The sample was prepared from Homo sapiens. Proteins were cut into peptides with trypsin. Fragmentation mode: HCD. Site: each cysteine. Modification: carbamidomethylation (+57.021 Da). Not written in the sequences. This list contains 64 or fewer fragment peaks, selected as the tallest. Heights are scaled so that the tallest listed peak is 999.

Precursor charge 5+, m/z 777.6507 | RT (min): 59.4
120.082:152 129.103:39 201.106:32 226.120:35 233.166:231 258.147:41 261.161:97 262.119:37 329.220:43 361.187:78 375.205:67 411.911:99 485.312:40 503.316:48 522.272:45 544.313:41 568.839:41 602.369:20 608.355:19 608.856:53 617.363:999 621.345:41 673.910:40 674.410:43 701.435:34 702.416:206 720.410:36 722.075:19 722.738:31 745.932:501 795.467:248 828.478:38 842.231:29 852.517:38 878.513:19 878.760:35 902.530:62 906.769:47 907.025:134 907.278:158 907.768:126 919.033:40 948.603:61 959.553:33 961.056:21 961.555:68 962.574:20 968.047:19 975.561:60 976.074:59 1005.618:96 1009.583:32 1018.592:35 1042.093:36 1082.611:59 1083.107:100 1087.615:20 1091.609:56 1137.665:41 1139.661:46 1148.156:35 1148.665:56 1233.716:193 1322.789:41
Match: FINFVVKLGFGVSQTKAIMTLVSGIPMGPPRLPLQK - very strong, 99%
Chemical formula: C182H299N45O44S2
Calculated mass: 3883.1984 Da
Precursor mass error: +4.8 ppm
Intensity explained: 75%
Bond coverage: 18 of 35
Protein match: N-acetylneuraminate lyase (NPL, Q9BXD5)
Protein positions: 252-287
Organism: Homo sapiens
Observed mass: 3883.217 Da
Residues whose order the peaks leave open: F1-I2, K7-A17, P29-L32, P33-K36
Peak labels:
120.082 152 Imm-F
129.103 39 y1-H2O
201.106 32 unknown
226.120 35 unknown
233.166 231 a2
258.147 41 y2-NH3
261.161 97 b2
262.119 37 int. NF
329.220 43 unknown
361.187 78 int. NFV
375.205 67 b3
411.911 99 y11+++
485.312 40 y4
503.316 48 y9++
522.272 45 b4
544.313 41 unknown
568.839 41 y10++
602.369 20 unknown
608.355 19 unknown
608.856 53 y11-NH3++
617.363 999 y11++
621.345 41 b5
673.910 40 y12++
674.410 43 y12++ M+1
701.435 34 unknown
702.416 206 y13++
720.410 36 b6
722.075 19 unknown
722.738 31 unknown
745.932 501 y14++
795.467 248 y15++
828.478 38 unknown
842.231 29 unknown
852.517 38 unknown
878.513 19 unknown
878.760 35 unknown
902.530 62 y17++
906.769 47 unknown
907.025 134 unknown
907.278 158 unknown
907.768 126 unknown
919.033 40 b17++
948.603 61 y8
959.553 33 y18-NH3++
961.056 21 unknown
961.555 68 unknown
962.574 20 unknown
968.047 19 y18++
975.561 60 b18++
976.074 59 unknown
1005.618 96 y9
1009.583 32 unknown
1018.592 35 unknown
1042.093 36 unknown
1082.611 59 b20-H2O++
1083.107 100 b20-NH3++
1087.615 20 unknown
1091.609 56 b20++
1137.665 41 unknown
1139.661 46 unknown
1148.156 35 b21++
1148.665 56 b10-NH3
1233.716 193 y11
1322.789 41 unknown